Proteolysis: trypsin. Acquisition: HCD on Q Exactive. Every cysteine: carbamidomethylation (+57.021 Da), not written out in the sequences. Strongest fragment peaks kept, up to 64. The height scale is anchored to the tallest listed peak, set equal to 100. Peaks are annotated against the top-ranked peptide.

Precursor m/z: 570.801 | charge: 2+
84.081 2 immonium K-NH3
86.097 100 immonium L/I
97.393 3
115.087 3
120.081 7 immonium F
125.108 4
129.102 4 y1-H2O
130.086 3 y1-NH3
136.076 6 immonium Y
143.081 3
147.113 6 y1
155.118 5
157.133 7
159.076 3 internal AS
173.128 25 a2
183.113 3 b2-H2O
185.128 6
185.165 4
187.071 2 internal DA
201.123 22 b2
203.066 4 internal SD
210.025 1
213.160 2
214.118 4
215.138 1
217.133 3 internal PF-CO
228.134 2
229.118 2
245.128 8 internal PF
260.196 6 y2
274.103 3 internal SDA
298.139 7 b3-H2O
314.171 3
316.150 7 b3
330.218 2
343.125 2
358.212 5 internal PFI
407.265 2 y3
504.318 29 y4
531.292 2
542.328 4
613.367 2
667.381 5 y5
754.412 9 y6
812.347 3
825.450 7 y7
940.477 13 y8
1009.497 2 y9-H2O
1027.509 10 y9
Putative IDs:
#1 LSDASYPFIK, 0.50
#2 LSDASYPFLK, 0.50
These differ only by I and L, which have the same mass.
Measured neutral mass: 1139.587 Da